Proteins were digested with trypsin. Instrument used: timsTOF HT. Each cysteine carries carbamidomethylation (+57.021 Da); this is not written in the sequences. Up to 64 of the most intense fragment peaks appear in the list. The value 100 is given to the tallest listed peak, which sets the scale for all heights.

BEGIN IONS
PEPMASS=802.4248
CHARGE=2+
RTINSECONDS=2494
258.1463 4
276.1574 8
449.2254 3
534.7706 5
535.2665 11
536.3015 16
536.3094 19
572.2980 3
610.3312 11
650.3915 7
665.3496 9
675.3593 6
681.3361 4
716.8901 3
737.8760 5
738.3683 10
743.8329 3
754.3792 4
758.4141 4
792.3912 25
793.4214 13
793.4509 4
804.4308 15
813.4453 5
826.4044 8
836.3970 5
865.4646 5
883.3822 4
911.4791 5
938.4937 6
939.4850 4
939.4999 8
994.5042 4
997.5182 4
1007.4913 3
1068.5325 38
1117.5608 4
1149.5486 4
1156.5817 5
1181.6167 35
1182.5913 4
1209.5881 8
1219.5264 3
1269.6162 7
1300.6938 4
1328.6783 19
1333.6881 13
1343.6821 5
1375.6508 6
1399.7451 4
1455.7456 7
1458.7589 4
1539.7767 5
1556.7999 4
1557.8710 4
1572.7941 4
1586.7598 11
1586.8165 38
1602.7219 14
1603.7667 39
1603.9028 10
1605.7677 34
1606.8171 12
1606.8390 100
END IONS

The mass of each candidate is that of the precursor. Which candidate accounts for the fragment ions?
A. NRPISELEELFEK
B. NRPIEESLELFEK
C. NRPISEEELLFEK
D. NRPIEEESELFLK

Answer: B, NRPIEESLELFEK. How many b and y ions does each candidate match? 9 for A, 13 for B, 8 for C and 4 for D.

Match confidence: very high, 99%
Labelled peaks: 1068.5325 -> b9; 1181.6167 -> b10; 536.3094 -> y4; 1328.6783 -> b11; 1333.6881 -> y11; 793.4214 -> prec-H2O(2+); 610.3312 -> b5; 665.3496 -> y5; 826.4044 -> b7; 276.1574 -> y2; 865.4646 -> y7; 534.7706 -> b9(2+); 939.4850 -> b8; 1300.6938 -> a11; 258.1463 -> y2-H2O; 994.5042 -> y8